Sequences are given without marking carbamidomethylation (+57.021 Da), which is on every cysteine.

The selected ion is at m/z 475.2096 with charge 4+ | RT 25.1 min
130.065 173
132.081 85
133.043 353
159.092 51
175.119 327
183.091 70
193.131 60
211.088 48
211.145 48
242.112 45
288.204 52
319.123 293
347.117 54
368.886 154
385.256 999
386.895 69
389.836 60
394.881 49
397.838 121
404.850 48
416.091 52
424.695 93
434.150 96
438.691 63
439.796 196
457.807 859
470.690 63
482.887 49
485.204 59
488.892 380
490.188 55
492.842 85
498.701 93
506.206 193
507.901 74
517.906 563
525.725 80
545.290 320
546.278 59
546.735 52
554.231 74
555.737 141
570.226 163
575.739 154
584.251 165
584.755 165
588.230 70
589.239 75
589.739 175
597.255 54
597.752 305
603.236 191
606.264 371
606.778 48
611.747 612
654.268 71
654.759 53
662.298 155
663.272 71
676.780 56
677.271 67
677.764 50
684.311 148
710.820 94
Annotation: {"y1 +R": 175.119, "y2 +I": 288.204, "y3 +P": 385.256, "y3++": 193.131, "y4 +C": 545.290, "y7++ +PE(k)M": 470.690, "y8++ +A": 506.206, "y9++ +V": 555.737, "y10++ +T": 606.264, "y12++ +GV": 684.311, "b2 +CW": 347.117, "b3 +S": 434.150, "b5 +PG": 588.230, "y9-H2O++": 546.735, "y10-H2O++": 597.255, "y10-NH3++": 597.752, "a1": 133.043, "a2": 319.123, "int(SPG)": 242.112, "W immonium": 159.092}
Candidate: CWSPGVTVAPEMCPIR with a potassium ion in place of a proton (+37.956 Da) (unlocalised) (very likely, 90%)
Species: Homo sapiens
Neutral mass: 1896.809 Da

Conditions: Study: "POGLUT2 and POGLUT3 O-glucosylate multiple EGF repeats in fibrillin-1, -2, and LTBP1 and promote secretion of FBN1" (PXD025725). The sample derives from Homo sapiens. Sample conditions: strain: primary dermal fibroblasts; material: FBN1 immunoprecipitated from conditioned medium; protein: endogenous full-length FBN1. The protease here was trypsin. Measured on Q Exactive (HCD).